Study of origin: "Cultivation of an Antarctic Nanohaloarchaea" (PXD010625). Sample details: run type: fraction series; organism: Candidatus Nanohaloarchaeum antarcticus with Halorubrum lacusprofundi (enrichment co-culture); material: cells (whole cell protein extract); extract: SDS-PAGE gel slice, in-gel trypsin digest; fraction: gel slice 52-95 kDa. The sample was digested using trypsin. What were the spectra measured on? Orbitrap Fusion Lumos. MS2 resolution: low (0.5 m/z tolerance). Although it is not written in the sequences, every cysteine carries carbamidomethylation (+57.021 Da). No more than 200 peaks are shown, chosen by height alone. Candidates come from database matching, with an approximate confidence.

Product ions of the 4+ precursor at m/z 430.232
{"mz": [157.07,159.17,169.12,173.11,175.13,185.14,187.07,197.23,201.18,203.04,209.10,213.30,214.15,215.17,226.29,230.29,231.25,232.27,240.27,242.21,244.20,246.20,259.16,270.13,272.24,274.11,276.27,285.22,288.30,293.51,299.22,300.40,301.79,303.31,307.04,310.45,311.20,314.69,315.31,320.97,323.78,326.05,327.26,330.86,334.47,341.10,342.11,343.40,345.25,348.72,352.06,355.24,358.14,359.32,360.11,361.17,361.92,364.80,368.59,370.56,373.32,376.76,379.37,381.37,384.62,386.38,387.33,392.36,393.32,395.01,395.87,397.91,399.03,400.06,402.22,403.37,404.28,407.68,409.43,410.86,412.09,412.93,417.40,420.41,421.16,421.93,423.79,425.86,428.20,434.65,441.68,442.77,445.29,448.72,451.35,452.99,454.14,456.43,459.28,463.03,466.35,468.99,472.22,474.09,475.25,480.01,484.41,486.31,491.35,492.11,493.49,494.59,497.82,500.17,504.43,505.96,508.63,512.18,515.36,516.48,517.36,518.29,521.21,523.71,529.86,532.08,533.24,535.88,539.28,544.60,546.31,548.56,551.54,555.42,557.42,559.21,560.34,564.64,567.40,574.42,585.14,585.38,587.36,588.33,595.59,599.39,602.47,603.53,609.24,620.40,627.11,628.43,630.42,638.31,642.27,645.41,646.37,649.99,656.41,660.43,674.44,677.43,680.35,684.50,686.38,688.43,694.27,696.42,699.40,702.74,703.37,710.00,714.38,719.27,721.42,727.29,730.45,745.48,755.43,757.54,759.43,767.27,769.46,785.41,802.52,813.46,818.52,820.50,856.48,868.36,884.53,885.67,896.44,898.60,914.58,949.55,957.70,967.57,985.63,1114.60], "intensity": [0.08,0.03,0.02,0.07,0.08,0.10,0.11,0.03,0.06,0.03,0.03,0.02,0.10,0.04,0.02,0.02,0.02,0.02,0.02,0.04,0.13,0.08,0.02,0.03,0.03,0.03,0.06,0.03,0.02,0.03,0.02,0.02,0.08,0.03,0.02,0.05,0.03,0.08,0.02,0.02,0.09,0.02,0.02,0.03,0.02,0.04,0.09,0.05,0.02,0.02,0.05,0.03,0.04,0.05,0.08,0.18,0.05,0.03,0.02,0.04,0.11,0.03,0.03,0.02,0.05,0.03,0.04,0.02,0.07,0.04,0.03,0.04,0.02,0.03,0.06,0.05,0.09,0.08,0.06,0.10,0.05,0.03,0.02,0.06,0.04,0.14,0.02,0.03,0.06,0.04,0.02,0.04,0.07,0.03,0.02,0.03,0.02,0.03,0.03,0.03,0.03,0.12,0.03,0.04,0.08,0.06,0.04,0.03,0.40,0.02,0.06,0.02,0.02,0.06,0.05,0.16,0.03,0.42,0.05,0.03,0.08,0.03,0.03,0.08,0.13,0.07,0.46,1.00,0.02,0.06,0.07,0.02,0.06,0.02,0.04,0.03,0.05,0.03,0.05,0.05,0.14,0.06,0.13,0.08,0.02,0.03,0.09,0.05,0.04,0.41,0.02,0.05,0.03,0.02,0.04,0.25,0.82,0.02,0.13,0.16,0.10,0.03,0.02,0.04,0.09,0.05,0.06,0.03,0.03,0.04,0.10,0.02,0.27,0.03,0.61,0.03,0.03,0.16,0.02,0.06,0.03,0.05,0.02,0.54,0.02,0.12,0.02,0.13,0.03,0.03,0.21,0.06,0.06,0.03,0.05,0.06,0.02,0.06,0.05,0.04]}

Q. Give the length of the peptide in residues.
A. 15 amino acid residues.

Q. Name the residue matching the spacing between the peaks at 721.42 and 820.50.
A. The spacing comes out at 99.08. That corresponds to valine (V), residue mass 99.07.

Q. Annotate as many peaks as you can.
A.
175.13,y_1
276.27,y_2
404.28,y_3
491.35,y_4
620.40,y_5
721.42,y_6
820.50,y_7
410.86,y_7^2
949.55,y_8
475.25,y_8^2
468.99,y_12^3
512.18,y_13^3
535.88,y_14^3
185.14,b_2
599.39,b_5
656.41,b_6
769.46,b_7
898.60,b_8
602.47,y_5-18
157.07,y_1-18 or a_2
703.37,y_12^2 or y_6-18
603.53,y_5-18 M+1

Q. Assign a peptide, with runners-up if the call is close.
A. {"LAEERGIEVTESKTR": "almost certain"}

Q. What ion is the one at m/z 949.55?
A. You are looking at y_8 at m/z 949.55, which corresponds to the last 8 residues (EVTESKTR), charge 1+.

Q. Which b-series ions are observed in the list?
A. b2, b5, b6, b7 and b8.

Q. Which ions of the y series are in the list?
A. y1, y2, y3, y4, y5, y6, y7, y8, y12, y13 and y14.